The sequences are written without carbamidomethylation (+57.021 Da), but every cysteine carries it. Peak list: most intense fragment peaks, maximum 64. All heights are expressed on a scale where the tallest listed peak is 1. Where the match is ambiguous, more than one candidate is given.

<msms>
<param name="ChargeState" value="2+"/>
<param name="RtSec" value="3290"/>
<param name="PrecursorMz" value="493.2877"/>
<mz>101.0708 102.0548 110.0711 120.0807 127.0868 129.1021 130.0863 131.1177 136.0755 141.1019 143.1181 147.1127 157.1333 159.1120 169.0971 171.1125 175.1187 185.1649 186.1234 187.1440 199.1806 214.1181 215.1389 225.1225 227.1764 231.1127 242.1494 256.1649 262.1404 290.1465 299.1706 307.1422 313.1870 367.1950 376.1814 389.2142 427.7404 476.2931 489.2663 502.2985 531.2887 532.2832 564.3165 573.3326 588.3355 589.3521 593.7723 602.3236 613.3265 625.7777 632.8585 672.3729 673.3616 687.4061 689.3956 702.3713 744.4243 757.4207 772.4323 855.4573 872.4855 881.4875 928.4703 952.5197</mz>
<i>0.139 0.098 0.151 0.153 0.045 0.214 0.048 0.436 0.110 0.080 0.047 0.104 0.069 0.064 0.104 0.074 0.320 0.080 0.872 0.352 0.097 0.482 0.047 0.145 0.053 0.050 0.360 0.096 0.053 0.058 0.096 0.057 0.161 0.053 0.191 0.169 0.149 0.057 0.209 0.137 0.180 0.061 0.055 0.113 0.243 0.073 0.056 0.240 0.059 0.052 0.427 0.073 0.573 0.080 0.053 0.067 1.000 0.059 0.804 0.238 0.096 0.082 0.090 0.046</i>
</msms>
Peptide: LQGVVINDK (99%)
Modifications: none
Molecular formula: C43H76N12O14
Precursor error: +0.5 ppm
Bonds covered: 8 of 8
Precursor neutral mass: 984.561 Da
Stretches of unproven order: none
Fragment matches: 147.1127 y1+ +K | 262.1404 y2+ +D | 376.1814 y3+ +N | 489.2663 y4+ +I | 588.3355 y5+ +V | 687.4061 y6+ +V | 744.4243 y7+ +G | 872.4855 y8+ +Q | 242.1494 b2+ +LQ | 299.1706 b3+ +G | 129.1021 y1-H2O+ | 130.0863 y1-NH3+ | 855.4573 y8-NH3+ | 427.7404 y8-H2O++ | 225.1225 b2-NH3+ | 256.1649 internal-GVV | 101.0708 Imm-Q
Probable second peptide in the scan: QFM[+15.9949]KPEEALVDR, 3+, precursor 493.58. Ions: 175.1187 y1+ | 290.1465 y2+ | 389.2142 y3+ | 502.2985 y4+ | 573.3326 y5+ | 928.4703 y8+

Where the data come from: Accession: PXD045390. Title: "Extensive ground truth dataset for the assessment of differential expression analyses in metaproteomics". FASP (pure cultures, matrix 1) or S-Trap (matrices 2, 3) lysis and tryptic digestion, C18 desalting; peptides mixed at defined ratios; 1 µg on 75 cm C18 nanoLC, 140 min gradient, Orbitrap Exploris 480 DDA top15. Proteins were digested with trypsin. MS instrument: Orbitrap Exploris 480 | fragmentation: HCD.